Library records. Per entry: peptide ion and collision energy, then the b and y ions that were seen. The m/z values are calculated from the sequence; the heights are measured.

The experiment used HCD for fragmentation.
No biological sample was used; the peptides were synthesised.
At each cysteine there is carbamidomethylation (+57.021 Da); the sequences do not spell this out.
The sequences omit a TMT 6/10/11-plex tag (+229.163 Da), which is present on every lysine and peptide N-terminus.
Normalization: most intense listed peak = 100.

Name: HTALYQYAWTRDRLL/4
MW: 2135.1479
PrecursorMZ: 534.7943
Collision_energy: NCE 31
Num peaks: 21
132.102 4 y1
184.118 5 b1^2
234.642 27 b2^2
270.161 29 b3^2
326.703 20 b4^2
367.229 21 b1
401.287 8 y3
408.234 4 b5^2
468.277 13 b2
472.264 5 b6^2
480.275 5 y7^2
495.593 2 y11^3
515.793 22 y8^2
539.314 54 b3
597.325 71 y9^2
652.398 37 b4
661.354 91 y10^2
742.886 100 y11^2
799.428 45 y12^2
815.461 8 b5
834.946 7 y13^2

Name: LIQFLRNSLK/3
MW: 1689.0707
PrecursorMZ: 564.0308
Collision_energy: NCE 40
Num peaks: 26
343.254 62 b1
376.276 71 y1
423.772 5 y5^2
456.338 60 b2
480.314 6 y6^2
489.360 35 y2
500.829 19 b6^2
553.848 8 y7^2
557.850 5 b7^2
576.392 42 y3
584.397 100 b3
601.366 11 b8^2
617.877 17 y8^2
657.908 9 b9^2
674.419 47 y9^2
690.435 59 y4
731.465 94 b4
844.549 21 b5
846.536 6 y5
959.620 3 y6
1000.651 2 b6
1106.688 3 y7
1201.725 3 b8
1234.747 3 y8
1314.810 2 b9
1347.831 2 y9

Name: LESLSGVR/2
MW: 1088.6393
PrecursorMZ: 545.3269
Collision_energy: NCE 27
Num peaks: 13
175.119 100 y1
331.209 7 y3
343.254 31 b1
418.241 4 y4
472.297 29 b2
531.325 8 y5
559.329 11 b3
618.357 32 y6
672.413 13 b4
747.400 22 y7
759.445 14 b5
816.466 45 b6
915.535 34 b7

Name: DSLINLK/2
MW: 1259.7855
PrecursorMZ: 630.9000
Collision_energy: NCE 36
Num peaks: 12
345.197 80 b1
376.276 80 y1
432.229 60 b2
489.360 44 y2
545.313 97 b3
603.403 100 y3
658.397 84 b4
716.487 51 y4
772.440 75 b5
829.571 21 y5
885.524 40 b6
916.603 56 y6

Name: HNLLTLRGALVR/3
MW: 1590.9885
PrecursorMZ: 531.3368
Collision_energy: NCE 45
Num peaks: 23
175.119 100 y1
184.118 6 b1^2
241.140 33 b2^2
274.187 9 y2
297.682 14 b3^2
354.224 4 b4^2
367.229 28 b1
387.271 5 y3
404.748 2 b5^2
443.285 2 y8^2
458.309 4 y4
481.272 49 b2
499.827 2 y9^2
515.330 21 y5
539.340 2 b7^2
556.369 5 y10^2
567.851 4 b8^2
594.356 24 b3
603.369 11 b9^2
613.391 7 y11^2
659.911 4 b10^2
707.440 7 b4
808.488 4 b5

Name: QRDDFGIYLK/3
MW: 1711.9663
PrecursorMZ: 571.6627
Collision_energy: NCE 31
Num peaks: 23
120.081 3 Imm-F
245.184 1 y2^2
257.669 2 b2^2
315.182 14 b3^2
326.715 3 y3^2
372.696 100 b4^2
376.276 37 y1
446.230 6 b5^2
474.740 15 b6^2
489.360 34 y2
531.282 29 b7^2
612.814 29 b8^2
629.357 1 b3
652.423 42 y3
669.356 10 b9^2
744.384 3 b4
765.507 3 y4
822.529 8 y5
948.474 6 b6
969.597 38 y6
1061.558 8 b7
1084.624 4 y7
1224.621 2 b8

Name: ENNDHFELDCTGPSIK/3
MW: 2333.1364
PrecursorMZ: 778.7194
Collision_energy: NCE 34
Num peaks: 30
337.226 9 y4^2
359.213 3 b1
376.276 42 y1
420.196 71 b5^2
473.256 2 b2
489.360 15 y2
493.730 31 b6^2
558.251 100 b7^2
576.392 13 y3
587.299 4 b3
614.793 25 b8^2
672.307 69 b9^2
673.445 50 y4
702.326 51 b4
730.466 58 y5
752.322 10 b10^2
802.846 4 b11^2
816.916 1 y12^2
831.357 3 b12^2
831.514 24 y6
839.385 24 b5
986.453 6 b6
991.544 16 y7
1106.571 13 y8
1115.495 4 b7
1219.655 6 y9
1228.580 1 b8
1343.607 2 b9
1348.698 3 y10
1495.766 2 y11

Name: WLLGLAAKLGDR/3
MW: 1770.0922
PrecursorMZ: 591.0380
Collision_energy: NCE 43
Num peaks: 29
175.119 100 y1
290.146 2 y2
347.167 11 y3
409.258 4 y5^2
416.250 53 b1
444.777 5 y6^2
460.251 11 y4
480.295 7 y7^2
529.334 44 b2
536.837 5 y8^2
565.348 18 y9^2
621.890 24 y10^2
642.418 22 b3
656.431 16 b8^2
678.432 31 y11^2
699.439 42 b4
712.973 4 b9^2
741.484 2 b10^2
798.997 22 b11^2
812.523 13 b5
817.509 4 y5
883.560 7 b6
888.546 5 y6
954.597 5 b7
959.584 9 y7
1072.668 4 y8
1129.689 16 y9
1242.773 9 y10
1355.857 4 y11